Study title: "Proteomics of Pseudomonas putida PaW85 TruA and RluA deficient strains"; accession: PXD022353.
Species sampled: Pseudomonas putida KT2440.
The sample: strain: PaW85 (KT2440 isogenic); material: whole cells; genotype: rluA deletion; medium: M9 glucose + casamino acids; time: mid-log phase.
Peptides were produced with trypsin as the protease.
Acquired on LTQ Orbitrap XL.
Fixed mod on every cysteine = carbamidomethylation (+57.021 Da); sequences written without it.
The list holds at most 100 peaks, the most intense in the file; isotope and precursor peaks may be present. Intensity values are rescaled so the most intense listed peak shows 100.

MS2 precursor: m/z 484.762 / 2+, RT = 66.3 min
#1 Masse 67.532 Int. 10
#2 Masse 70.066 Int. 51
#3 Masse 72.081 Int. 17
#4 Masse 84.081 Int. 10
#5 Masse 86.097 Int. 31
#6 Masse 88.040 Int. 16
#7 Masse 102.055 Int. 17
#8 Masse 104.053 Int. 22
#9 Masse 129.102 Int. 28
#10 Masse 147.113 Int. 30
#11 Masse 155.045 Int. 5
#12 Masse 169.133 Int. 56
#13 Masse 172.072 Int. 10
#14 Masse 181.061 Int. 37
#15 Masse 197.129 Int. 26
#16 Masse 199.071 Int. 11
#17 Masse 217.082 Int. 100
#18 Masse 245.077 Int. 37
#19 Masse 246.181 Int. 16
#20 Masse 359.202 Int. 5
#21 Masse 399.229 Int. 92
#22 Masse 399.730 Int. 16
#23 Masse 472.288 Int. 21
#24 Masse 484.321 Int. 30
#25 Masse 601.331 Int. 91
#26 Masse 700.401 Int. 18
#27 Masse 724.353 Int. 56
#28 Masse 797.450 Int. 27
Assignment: GNPVELSPR [99%]
Formula: C41H69N13O14
Bonds covered: 5 of 8
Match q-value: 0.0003
Protein's organism: Pseudomonas putida
Measured neutral mass: 967.509 Da
Fragment annotation: imm P at 70.066, imm V at 72.081, imm L/I at 86.097, imm E at 102.055, b(2)-NH3+ at 155.045, internal-PV-CO at 169.133, b(2)+ at 172.072, internal-PV at 197.129, y(3)+ at 359.202, y(7)++ at 399.229, y(7)++ isotope at 399.730, y(4)+ at 472.288, y(5)+ at 601.331, y(6)+ at 700.401, y(7)+ at 797.450